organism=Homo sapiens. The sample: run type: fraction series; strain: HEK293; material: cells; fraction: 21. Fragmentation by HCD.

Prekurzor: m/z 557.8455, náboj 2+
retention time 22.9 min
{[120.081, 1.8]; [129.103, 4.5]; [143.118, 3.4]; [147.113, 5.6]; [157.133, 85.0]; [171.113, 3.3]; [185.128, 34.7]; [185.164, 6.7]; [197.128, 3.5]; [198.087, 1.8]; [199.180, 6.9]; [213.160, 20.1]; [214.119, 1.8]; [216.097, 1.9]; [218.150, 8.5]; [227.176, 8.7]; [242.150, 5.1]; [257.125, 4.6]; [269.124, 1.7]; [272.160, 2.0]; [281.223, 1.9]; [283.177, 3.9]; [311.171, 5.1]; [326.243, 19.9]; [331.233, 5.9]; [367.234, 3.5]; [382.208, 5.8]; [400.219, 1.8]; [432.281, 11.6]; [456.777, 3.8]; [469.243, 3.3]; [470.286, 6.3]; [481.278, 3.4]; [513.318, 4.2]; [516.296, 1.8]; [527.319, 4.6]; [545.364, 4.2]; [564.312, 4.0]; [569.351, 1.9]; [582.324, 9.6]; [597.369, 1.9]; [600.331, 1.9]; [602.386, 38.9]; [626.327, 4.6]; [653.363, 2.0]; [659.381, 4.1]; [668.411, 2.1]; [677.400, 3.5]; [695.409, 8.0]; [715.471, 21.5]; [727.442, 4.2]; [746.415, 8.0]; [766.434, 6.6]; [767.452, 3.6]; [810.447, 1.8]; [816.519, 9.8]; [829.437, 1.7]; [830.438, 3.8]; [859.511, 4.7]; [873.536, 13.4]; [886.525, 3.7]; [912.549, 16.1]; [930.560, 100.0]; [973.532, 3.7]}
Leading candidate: ALGGTIGLTIAK
ID confidence: secure, 99%
Formula: C50H91N13O15 | Calculated mass: 1113.6758 Da | Mass error: +0.6 ppm | Share of listed intensity explained: 67% | Source protein: NAD(P) transhydrogenase, mitochondrial (NNT, Q13423) | Precursor neutral mass: 1113.676 Da | Stretches of unproven order: A1-L2
Assignments:
{[120.081, 1.8] (unknown); [129.103, 4.5] (y(1)-H2O); [143.118, 3.4] (int(LG-CO)); [147.113, 5.6] (y(1)); [157.133, 85.0] (a(2)); [171.113, 3.3] (int(LG)); [185.128, 34.7] (b(2)); [185.164, 6.7] (unknown); [197.128, 3.5] (unknown); [198.087, 1.8] (int(GGT-H2O)); [199.180, 6.9] (unknown); [213.160, 20.1] (unknown); [214.119, 1.8] (unknown); [216.097, 1.9] (int(GGT)); [218.150, 8.5] (y(2)); [227.176, 8.7] (unknown); [242.150, 5.1] (b(3)); [257.125, 4.6] (unknown); [269.124, 1.7] (unknown); [272.160, 2.0] (int(GTI)); [281.223, 1.9] (unknown); [283.177, 3.9] (unknown); [311.171, 5.1] (unknown); [326.243, 19.9] (unknown); [331.233, 5.9] (y(3)); [367.234, 3.5] (unknown); [382.208, 5.8] (b(5)-H2O); [400.219, 1.8] (b(5)); [432.281, 11.6] (y(4)); [456.777, 3.8] (y(10)-H2O++); [469.243, 3.3] (unknown); [470.286, 6.3] (unknown); [481.278, 3.4] (unknown); [513.318, 4.2] (y(11)-H2O++); [516.296, 1.8] (unknown); [527.319, 4.6] (unknown); [545.364, 4.2] (y(5)); [564.312, 4.0] (unknown); [569.351, 1.9] (unknown); [582.324, 9.6] (unknown); [597.369, 1.9] (unknown); [600.331, 1.9] (unknown); [602.386, 38.9] (y(6)); [626.327, 4.6] (unknown); [653.363, 2.0] (unknown); [659.381, 4.1] (unknown); [668.411, 2.1] (unknown); [677.400, 3.5] (unknown); [695.409, 8.0] (unknown); [715.471, 21.5] (y(7)); [727.442, 4.2] (unknown); [746.415, 8.0] (unknown); [766.434, 6.6] (unknown); [767.452, 3.6] (unknown); [810.447, 1.8] (unknown); [816.519, 9.8] (y(8)); [829.437, 1.7] (unknown); [830.438, 3.8] (unknown); [859.511, 4.7] (unknown); [873.536, 13.4] (y(9)); [886.525, 3.7] (unknown); [912.549, 16.1] (y(10)-H2O); [930.560, 100.0] (y(10)); [973.532, 3.7] (unknown)}